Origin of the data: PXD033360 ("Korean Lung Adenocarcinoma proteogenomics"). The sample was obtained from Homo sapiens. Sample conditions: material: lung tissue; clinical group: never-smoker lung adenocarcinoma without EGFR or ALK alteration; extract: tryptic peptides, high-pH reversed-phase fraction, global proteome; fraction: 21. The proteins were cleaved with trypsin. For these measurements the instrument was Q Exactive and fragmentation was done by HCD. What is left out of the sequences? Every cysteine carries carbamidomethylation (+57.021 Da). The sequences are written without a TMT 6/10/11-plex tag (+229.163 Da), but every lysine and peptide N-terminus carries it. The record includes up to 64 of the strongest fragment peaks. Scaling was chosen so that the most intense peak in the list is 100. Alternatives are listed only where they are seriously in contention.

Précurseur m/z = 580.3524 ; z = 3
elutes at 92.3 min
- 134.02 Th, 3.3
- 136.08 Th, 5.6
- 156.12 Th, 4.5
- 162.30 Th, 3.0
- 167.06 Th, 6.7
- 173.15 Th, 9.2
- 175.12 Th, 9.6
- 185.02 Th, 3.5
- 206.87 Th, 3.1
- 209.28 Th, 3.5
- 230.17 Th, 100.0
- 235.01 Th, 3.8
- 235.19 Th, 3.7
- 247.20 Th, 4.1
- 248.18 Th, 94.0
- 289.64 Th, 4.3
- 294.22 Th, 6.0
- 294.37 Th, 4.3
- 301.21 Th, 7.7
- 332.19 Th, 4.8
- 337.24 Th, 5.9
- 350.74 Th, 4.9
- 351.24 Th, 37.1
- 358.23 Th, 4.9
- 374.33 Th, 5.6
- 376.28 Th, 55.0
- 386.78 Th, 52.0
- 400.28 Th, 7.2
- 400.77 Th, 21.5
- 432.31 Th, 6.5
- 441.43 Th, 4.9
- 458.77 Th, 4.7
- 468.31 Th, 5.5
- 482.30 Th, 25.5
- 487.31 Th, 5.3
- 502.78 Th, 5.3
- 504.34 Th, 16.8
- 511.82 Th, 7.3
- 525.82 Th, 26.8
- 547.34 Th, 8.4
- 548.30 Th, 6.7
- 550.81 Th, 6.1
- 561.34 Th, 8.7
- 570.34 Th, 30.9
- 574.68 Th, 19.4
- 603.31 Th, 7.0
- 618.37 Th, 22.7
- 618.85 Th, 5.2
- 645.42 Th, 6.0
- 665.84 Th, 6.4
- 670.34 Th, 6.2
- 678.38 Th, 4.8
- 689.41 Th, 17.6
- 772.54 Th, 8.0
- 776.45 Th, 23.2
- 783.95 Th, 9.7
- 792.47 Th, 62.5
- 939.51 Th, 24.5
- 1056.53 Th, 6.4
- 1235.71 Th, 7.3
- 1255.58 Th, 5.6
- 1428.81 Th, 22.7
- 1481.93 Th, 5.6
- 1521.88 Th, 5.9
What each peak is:
* 376.28 = y1
* 504.34 = y2
* 618.37 = y3
* 689.41 = y4
* 776.45 = y5
* 939.51 = y6
* 294.22 = b1^2
* 351.24 = b2^2
* 400.77 = b3^2
* 482.30 = b4^2
* 525.82 = b5^2
* 561.34 = b6^2
* 1235.71 = b7
* 487.31 = y2-NH3
* 772.54 = a3
* 574.68 = precursor-NH3^3
* 136.08 = imm. Y
* 230.17 = whole tag
Proposed sequence: KNVYSANQK (prob. 0.99)
Elemental formula: C69[13C]12H134N17[15N]3O21 | Theoretical neutral mass: 1738.0346 Da | Error: +0.4 ppm | Explained intensity: 47% | Measured neutral mass: 1738.035 Da | Stretches of unproven order: none